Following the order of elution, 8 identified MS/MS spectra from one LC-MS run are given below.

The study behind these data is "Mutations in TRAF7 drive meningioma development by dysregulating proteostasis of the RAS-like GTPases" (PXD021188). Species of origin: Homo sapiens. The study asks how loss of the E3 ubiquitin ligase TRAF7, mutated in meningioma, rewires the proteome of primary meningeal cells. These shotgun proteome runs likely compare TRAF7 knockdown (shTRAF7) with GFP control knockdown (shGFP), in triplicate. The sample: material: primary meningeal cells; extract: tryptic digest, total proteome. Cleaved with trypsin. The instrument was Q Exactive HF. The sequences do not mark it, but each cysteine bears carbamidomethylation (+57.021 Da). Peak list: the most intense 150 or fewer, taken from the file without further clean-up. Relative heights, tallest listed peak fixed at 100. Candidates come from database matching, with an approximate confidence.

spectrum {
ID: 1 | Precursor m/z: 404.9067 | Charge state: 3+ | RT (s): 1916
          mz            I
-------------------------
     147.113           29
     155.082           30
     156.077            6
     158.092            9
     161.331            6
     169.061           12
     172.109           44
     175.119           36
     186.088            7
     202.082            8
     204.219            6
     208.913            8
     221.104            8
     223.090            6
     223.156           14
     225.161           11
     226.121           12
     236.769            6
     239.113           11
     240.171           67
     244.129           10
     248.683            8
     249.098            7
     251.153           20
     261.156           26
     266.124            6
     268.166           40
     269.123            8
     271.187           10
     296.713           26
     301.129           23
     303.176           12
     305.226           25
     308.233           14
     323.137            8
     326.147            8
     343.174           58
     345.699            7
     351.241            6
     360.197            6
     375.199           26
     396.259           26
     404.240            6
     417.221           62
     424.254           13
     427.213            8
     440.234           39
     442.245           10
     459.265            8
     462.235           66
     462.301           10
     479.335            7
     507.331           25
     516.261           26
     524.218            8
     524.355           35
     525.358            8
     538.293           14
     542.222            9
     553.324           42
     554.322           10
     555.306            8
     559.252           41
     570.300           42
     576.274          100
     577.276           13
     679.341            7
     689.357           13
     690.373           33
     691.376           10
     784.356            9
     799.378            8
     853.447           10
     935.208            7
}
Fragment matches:
y5 576.274
b2-NH3 240.171
y4 462.235
y5-NH3 559.252
internal-PGL 268.166
b5 524.355
y1 147.113
y3 375.199
internal-KPGL 396.259
y2 261.156
b5-NH3 507.331
y5 iso1 577.276
y6 689.357
y2-NH3 244.129
b5 iso1 525.358
Candidate sequences:
#1 KKPGLLNSNNK 0.99
Modifications: none | Formula: C52H93N17O16 | From protein: MYND-type zinc finger-containing chromatin reader ZMYND8 (ZMYND8, Q9ULU4) | Location: 46-56 | Order not fixed by the main ion series: K1-L5

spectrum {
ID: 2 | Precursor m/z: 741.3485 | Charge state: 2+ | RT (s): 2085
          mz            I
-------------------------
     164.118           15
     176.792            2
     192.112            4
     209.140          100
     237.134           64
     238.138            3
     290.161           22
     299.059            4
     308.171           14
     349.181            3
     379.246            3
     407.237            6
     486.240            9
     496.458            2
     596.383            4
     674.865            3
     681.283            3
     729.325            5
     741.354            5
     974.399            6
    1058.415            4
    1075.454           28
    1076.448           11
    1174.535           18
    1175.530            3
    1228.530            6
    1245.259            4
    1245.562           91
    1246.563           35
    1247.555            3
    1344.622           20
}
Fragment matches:
a2 209.140
y11 1245.562
b2 237.134
y11 iso1 1246.563
y9 1075.454
b3-H2O 290.161
y12 1344.622
y10 1174.535
b3 308.171
y9 iso1 1076.448
y4 486.240
b4 407.237
y8 974.399
y11-NH3 1228.530
y6 729.325
y9-NH3 1058.415
y10 iso1 1175.530
a4 379.246
b2 iso1 238.138
y3 349.181
Candidate sequences:
#1 HVAVTNMNEHSSR 0.99
Modifications: none | Formula: C59H96N22O21S | Order not fixed by the main ion series: N6-M7, N8-E9, S11-R13

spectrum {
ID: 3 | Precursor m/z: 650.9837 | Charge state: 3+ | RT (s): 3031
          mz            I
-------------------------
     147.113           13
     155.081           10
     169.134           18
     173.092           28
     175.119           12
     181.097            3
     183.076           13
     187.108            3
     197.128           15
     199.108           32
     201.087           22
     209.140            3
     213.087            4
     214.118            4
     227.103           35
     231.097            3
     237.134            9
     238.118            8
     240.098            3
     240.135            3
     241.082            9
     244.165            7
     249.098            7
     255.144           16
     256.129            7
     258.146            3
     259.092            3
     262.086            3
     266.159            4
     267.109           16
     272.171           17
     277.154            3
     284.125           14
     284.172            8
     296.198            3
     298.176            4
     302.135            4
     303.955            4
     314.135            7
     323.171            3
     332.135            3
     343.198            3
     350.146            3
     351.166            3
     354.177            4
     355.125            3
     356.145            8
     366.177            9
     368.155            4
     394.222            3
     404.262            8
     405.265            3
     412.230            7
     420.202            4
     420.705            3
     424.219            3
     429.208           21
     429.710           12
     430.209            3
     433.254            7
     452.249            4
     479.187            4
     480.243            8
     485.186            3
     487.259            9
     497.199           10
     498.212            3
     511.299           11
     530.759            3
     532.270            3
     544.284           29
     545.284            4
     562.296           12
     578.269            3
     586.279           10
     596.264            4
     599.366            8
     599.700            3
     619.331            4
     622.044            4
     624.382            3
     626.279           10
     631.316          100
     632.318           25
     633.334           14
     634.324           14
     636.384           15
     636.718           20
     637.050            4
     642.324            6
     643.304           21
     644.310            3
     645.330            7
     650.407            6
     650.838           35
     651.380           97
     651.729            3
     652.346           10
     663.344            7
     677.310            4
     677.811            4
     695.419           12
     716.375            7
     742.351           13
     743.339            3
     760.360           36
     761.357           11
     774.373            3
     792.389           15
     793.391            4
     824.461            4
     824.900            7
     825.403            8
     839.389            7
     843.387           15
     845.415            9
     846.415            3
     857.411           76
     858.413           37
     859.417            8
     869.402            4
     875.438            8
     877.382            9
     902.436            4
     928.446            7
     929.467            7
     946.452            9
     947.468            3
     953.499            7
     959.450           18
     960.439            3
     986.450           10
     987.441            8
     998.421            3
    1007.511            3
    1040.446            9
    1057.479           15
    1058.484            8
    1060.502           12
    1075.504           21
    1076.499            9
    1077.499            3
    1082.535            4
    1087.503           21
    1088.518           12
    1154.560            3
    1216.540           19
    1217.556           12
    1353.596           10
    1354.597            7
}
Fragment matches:
b5 643.304
y1 147.113
y6 695.419
y4 511.299
b5-NH3 626.279
y2 284.172
y3 412.230
y8 953.499
y7 824.461
b7 869.402
y2-H2O 266.159
y13-NH3++ 774.373
y3-H2O 394.222
b5 iso1 644.310
y5 624.382
b2 258.146
b2-H2O 240.135
Candidate sequences:
#1 KEEQQPEEEEALVQHK 0.90
Modifications: none | Formula: C82H131N23O32 | From protein: WD repeat-containing protein 91 (WDR91, A4D1P6) | Location: 211-226 | Order not fixed by the main ion series: K1-E2, E3-Q5, P6-E7
Likely also present: EATPVVHETEPESGSQPR (3+, m/z 650.64): y1 175.119, b2 201.087, y2 272.171, b3 302.135, y4 487.259, y5 544.284, y6 631.316, y7 760.360, y8 857.411, y9 986.450, y10 1087.503, y11 1216.540, y12 1353.596

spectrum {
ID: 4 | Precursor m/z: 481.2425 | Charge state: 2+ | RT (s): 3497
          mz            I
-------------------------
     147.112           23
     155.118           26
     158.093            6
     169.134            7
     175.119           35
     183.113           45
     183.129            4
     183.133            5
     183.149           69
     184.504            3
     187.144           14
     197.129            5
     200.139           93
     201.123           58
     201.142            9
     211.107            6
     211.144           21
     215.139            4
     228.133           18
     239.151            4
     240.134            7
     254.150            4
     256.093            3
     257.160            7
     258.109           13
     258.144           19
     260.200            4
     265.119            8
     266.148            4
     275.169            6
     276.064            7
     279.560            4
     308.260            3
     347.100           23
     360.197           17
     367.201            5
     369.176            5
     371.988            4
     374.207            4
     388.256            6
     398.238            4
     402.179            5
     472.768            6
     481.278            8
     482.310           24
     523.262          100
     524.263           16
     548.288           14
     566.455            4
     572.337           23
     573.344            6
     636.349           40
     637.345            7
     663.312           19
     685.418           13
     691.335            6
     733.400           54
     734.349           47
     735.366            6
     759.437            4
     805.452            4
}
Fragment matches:
a2 200.139
y6 734.349
y1 147.112
internal-ADC 347.100
y5 663.312
y2-NH3 258.144
b2 228.133
y4 548.288
a2 iso1 201.142
y2-H2O 257.160
y3 388.256
y2 275.169
b2-NH3 211.107
internal-CLQ 402.179
Candidate sequences:
#1 NLADCLQK 0.99
Modifications: only the fixed ones | Formula: C39H68N12O14S | From protein: Large ribosomal subunit protein mL62 (MRPL58, Q14197) | Location: 146-153 | Order not fixed by the main ion series: N1-L2

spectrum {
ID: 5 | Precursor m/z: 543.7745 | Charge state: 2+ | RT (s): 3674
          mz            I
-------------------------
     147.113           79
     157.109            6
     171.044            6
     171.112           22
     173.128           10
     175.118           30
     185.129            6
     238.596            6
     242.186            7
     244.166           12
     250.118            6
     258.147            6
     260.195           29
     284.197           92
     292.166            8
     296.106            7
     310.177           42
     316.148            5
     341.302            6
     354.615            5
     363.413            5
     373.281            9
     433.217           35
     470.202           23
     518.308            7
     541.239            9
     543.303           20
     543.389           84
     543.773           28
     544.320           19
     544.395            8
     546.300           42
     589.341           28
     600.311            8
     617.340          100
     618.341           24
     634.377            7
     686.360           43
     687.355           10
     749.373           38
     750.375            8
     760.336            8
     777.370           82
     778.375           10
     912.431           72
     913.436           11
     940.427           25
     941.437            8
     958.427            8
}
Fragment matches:
b5 617.340
b6 777.370
y1 147.113
y7-H2O 912.431
b4 546.300
y2 310.177
a6 749.373
b3 433.217
precursor++ 543.773
a5 589.341
b7 940.427
b5 iso1 618.341
y3 470.202
y7-H2O iso1 913.436
b6 iso1 778.375
y4 541.239
b7 iso1 941.437
a6 iso1 750.375
b5-NH3 600.311
y2-H2O 292.166
b6-NH3 760.336
a4 518.308
internal-IA 185.129
Candidate sequences:
#1 RFEIACYK 0.99
Modifications: only the fixed ones | Formula: C49H75N13O13S | From protein: Ribosome maturation protein SBDS (SBDS, Q9Y3A5) | Location: 26-33 | Order not fixed by the main ion series: R1-E3

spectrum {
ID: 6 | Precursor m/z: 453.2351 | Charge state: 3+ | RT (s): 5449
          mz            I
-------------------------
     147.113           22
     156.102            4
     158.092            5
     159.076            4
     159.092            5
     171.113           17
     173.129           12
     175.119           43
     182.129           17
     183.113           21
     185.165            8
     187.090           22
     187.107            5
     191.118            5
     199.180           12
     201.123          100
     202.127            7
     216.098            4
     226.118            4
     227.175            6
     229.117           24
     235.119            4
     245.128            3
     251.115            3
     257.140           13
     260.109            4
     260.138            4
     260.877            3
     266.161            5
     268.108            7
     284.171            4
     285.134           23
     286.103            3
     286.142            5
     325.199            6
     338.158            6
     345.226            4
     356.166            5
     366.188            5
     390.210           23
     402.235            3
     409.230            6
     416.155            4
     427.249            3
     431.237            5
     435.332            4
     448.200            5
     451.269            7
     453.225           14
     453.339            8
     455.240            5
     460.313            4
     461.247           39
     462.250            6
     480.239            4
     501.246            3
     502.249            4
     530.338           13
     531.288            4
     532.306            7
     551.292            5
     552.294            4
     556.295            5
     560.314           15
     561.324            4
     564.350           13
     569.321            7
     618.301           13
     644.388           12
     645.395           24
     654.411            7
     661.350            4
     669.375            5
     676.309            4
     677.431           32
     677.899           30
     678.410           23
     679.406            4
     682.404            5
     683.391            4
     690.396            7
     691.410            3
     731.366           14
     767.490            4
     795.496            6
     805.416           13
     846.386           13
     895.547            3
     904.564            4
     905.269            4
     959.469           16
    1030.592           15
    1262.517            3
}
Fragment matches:
y1 147.113
b2 171.113
y7 959.469
y5 731.366
y6 846.386
y5++ 366.188
y2-H2O 266.161
y3 431.237
b3 286.142
y7++ 480.239
y2 284.171
Candidate sequences:
#1 GIDILDYHFHK 0.90
Modifications: none | Formula: C64H92N16O17 | From protein: Stonin-1 (STON1, Q9Y6Q2) | Location: 479-489 | Order not fixed by the main ion series: G1-I2, Y7-H8

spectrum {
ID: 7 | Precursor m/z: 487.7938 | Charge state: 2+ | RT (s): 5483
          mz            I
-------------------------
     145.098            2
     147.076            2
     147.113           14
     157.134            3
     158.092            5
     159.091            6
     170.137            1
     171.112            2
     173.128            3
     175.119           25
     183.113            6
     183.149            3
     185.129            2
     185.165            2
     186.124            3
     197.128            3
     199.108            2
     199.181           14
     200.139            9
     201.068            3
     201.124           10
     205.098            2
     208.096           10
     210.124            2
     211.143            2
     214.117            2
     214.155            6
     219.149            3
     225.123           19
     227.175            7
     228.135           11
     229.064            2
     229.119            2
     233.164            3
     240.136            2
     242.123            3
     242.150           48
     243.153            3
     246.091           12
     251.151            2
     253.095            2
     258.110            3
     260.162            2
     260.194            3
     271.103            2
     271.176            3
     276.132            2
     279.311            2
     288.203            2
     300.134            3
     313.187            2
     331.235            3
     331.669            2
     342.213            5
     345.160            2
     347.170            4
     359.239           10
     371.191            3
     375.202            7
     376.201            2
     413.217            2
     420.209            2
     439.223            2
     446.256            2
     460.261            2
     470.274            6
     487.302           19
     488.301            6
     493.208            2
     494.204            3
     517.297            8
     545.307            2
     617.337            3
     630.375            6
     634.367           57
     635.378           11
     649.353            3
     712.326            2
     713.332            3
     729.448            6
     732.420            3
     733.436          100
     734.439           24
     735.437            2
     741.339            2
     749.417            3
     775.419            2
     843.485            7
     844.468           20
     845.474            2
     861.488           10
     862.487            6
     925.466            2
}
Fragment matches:
y6 733.436
y5 634.367
b2 242.150
y1 175.119
y6 iso1 734.439
y7-NH3 844.468
b2-NH3 225.123
internal-QV 228.135
y3 359.239
y7 861.488
internal-QV-CO 200.139
internal-QVF 375.202
a2 214.155
y7 iso1 862.487
b4-H2O 470.274
y3-NH3 342.213
y1-NH3 158.092
internal-FQA 347.170
b2 iso1 243.153
internal-AL-CO 157.134
y2-NH3 271.176
y5-NH3 617.337
internal-FQ 276.132
y2 288.203
internal-AL 185.129
y6 iso2 735.437
y7-NH3 iso1 845.474
internal-QAL 313.187
Candidate sequences:
#1 LQVFQALR 0.99
Modifications: none | Formula: C45H75N13O11 | From protein: GDH/6PGL endoplasmic bifunctional protein (H6PD, O95479) | Location: 294-301 | Order not fixed by the main ion series: F4-Q5

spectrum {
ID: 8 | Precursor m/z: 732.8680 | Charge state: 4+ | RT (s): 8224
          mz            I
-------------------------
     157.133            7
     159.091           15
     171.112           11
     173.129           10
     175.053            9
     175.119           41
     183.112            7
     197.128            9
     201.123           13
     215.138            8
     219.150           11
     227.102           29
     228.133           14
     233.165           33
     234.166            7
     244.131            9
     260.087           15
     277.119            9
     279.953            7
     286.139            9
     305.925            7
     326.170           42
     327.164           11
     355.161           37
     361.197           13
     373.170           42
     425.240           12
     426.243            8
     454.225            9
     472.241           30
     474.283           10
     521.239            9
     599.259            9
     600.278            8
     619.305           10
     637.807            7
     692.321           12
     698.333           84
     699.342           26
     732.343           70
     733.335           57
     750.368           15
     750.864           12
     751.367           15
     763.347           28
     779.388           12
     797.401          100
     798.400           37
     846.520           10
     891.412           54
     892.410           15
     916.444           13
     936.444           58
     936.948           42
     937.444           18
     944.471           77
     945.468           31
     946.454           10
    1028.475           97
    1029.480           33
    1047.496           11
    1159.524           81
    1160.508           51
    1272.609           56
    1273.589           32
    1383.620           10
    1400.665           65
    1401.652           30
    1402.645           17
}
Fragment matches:
b7 797.401
y7 1028.475
b6 698.333
y8 1159.524
b8 944.471
y10 1400.665
y15++ 936.444
y9 1272.609
y6 891.412
b3 373.170
y15++ iso1 936.948
internal-PEV 326.170
y1 175.119
b7 iso1 798.400
b3-H2O 355.161
y7 iso1 1029.480
b8 iso1 945.468
b2-NH3 227.102
y5 763.347
b6 iso1 699.342
y15++ iso2 937.444
y11++ 750.368
Imm-W 159.091
y11++ iso2 751.367
y6 iso1 892.410
internal-GDS 260.087
internal-VQ 228.133
y2 361.197
internal-SL 201.123
internal-PEVV 425.240
y11++ iso1 750.864
y10-NH3++ 692.321
b7-H2O 779.388
internal-IG 171.112
y3 474.283
y10-NH3 1383.620
internal-SL-CO 173.129
internal-IGD 286.139
b5 599.259
b2 244.131
internal-SL-H2O 183.112
Candidate sequences:
#1 DKEPEVVFIGDSLVQLMHQCEIWR 0.99
Modifications: only the fixed ones | Formula: C130H202N34O39S2 | From protein: Platelet-activating factor acetylhydrolase IB subunit alpha1 (PAFAH1B3, Q15102) | Location: 36-59 | Order not fixed by the main ion series: D1-K2, P4-E5, G10-L13, C20-E21